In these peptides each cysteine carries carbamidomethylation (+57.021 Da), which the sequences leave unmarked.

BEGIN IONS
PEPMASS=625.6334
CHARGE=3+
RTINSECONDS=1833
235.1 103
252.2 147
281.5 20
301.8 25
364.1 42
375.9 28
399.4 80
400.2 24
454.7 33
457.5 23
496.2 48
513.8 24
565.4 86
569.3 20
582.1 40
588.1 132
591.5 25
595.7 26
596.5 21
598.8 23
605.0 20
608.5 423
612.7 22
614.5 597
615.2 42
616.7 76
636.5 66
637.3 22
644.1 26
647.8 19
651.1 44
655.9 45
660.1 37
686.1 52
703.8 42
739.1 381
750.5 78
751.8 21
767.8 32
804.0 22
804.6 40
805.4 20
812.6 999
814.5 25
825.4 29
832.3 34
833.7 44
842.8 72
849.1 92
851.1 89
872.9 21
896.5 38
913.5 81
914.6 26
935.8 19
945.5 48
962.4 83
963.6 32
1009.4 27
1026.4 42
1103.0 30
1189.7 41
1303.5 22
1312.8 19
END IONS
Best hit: NHFASEYIYNAFKDR
ID confidence: high
Modifications: none; Chemical formula: C86H119N23O25; Theoretical neutral mass: 1873.8747 Da; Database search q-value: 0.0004; Organism: Anaerotignum neopropionicum; Order not fixed by the main ion series: A4-S5, F12-D14
Identified fragments:
b2-NH3 235.1
b2 252.2
b3 399.4
y7++ 457.5
y8++ 513.8
y4 565.4
y14+++ 588.1
y5 636.5
y5 isotope 637.3
b11++ 655.9
y10++ 660.1
y12++ 739.1
y6 750.5
y13++ 812.6
b7 849.1
b14++ 851.1
y7 913.5
y7 isotope 914.6
b8 962.4
y8 1026.4
y9 1189.7

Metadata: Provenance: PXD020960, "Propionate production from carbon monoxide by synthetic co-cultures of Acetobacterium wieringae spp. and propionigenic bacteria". Organisms in this study: Acetobacterium wieringae and Anaerotignum neopropionicum DSM 3847. The sample: strain: Acetobacterium wieringae strain JM + Anaerotignum neopropionicum DSM 3847; material: cell pellet; treatment: carbon monoxide with 20 mM acetate; medium: basal medium with 1 mM formate, 0.1 g/L yeast extract, 20 mM acetate, CO/N2/CO2 (50:30:20) headspace; time: day 4; extract: SDS lysate, in-gel trypsin digest; fraction: gel slice 2. Proteolysis was carried out with trypsin. Acquisition details: instrument LTQ Orbitrap, fragmentation CID. Fragment m/z values are accurate only to about 0.5.